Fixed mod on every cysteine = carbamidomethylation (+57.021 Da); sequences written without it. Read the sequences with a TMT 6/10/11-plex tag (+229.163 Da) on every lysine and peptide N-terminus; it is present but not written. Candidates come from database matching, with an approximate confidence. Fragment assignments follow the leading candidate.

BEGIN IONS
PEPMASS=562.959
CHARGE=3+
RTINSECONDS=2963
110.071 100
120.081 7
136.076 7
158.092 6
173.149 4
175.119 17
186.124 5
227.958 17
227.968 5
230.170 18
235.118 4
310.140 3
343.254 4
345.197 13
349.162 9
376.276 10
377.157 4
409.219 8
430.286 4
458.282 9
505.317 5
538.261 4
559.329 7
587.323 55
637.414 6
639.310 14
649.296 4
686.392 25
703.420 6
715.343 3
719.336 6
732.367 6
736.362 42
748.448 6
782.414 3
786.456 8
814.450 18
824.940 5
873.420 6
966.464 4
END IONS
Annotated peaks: 110.071 -> imm(H); 120.081 -> imm(F); 158.092 -> y1-NH3; 175.119 -> y1; 230.170 -> whole tag; 235.118 -> internal HP; 345.197 -> b1; 409.219 -> y3; 430.286 -> a2; 458.282 -> b2; 538.261 -> y4; 559.329 -> a3; 587.323 -> b3; 639.310 -> y5; 686.392 -> b4; 719.336 -> y6-NH3; 736.362 -> y6; 786.456 -> a5; 814.450 -> b5; 873.420 -> y7
Possible peptides:
1. DLEVQHPTESFR (very strong, 99%)
Modifications: only the fixed ones
Formula: C71[13C]4H116N19[15N]O24
Explained intensity: 76%
Backbone bonds with an ion: 10 of 11
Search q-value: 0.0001
Protein's organism: Drosophila melanogaster
Order taken from the database: S10-F11

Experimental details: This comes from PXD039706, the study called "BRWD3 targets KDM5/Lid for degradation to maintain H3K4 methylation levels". Species sampled: Drosophila melanogaster. Conditions of this sample: material: embryos; time: 18-24 h after egg laying; extract: anti-HA immunoprecipitation; mixed conditions: BRWD3-HA IP and Oregon-R control IP, 3 replicates each. Enzyme: trypsin. Instrument: Orbitrap Fusion, HCD.